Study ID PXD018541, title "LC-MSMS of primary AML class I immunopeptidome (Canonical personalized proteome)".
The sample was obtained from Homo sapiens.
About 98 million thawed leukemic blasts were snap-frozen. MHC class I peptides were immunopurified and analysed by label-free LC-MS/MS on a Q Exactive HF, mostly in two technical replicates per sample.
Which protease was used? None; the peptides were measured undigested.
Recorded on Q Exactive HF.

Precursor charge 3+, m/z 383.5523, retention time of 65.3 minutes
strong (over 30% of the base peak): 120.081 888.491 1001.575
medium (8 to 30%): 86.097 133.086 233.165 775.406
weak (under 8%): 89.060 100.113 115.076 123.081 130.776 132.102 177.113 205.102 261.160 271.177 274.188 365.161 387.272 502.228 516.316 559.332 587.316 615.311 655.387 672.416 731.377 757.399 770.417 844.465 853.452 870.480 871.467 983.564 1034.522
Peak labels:
| m/z | ion |
|---|---|
| 86.097 | L/I immonium |
| 120.081 | F immonium |
| 132.102 | y1 |
| 233.165 | a2 |
| 261.160 | b2 |
| 271.177 | y2-17 |
| 387.272 | y3 |
| 502.228 | int. TDRE |
| 516.316 | y4 |
| 655.387 | y5-17 |
| 672.416 | y5 |
| 770.417 | y6-17 |
| 870.480 | y7-18 |
| 871.467 | y7-17 |
| 888.491 | y7 |
| 983.564 | y8-18 |
| 1001.575 | y8 |
Interpretation: FLTDREVRL
Estimated probability: 0.99
Modified residues: none | Molecular formula: C51H85N15O15 | Matched intensity: 80%